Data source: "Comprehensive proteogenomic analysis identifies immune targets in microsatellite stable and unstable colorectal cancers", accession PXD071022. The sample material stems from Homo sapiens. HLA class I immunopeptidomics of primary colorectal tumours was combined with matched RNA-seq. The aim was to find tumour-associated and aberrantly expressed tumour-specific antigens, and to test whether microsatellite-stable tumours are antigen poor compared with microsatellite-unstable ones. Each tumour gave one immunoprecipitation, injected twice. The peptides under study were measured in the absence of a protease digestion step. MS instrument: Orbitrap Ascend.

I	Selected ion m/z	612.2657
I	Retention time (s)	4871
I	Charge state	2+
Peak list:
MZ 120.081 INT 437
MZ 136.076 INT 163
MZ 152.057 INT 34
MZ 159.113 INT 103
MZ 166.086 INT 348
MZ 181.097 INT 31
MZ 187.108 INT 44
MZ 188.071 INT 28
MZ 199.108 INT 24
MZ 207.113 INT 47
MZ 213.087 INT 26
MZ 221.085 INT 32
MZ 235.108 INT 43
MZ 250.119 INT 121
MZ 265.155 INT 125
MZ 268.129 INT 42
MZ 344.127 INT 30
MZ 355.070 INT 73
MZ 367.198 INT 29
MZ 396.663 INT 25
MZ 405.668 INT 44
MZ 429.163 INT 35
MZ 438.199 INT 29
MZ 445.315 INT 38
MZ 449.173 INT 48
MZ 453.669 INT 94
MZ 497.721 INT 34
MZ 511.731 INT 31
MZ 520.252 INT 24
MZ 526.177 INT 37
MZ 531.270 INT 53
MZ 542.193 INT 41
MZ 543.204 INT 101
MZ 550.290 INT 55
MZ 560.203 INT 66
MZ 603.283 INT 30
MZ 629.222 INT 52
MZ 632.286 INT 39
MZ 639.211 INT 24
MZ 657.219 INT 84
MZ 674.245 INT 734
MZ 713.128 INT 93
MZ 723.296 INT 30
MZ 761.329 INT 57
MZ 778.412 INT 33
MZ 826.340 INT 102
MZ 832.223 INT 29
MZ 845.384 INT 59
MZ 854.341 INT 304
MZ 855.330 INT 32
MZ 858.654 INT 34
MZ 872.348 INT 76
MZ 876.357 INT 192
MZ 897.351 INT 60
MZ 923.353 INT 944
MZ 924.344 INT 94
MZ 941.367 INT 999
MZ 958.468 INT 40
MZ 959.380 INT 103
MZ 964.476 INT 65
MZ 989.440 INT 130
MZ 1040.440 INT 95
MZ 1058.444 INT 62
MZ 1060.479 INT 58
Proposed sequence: MPDSENPTSVF
Confidence in the match: 99%
Mods: none | Chemical formula: C52H78N12O20S | Precursor mass error: -0.6 ppm | Backbone bonds with an ion: 6 of 10 | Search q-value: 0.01 | From protein: S100P-binding protein (S100PBP, Q96BU1) | Species: Homo sapiens | Neutral mass: 1222.517 Da | Order not fixed by the main ion series: M1-D3, S4-E5, P7-T8
Labelled peaks: 120.081 (Imm-F) | 159.113 (internal-SV-CO) | 166.086 (y1) | 181.097 (internal-PT-H2O) | 187.108 (internal-SV) | 199.108 (internal-PT) | 213.087 (internal-PD) | 265.155 (y2) | 344.127 (b3) | 429.163 (internal-PDSE) | 542.193 (b5-H2O) | 543.204 (internal-PDSEN) | 550.290 (y5) | 560.203 (b5) | 657.219 (b6-NH3) | 674.245 (b6) | 854.341 (b8-H2O) | 872.348 (b8) | 941.367 (b9-H2O) | 959.380 (b9) | 1040.440 (b10-H2O) | 1058.444 (b10)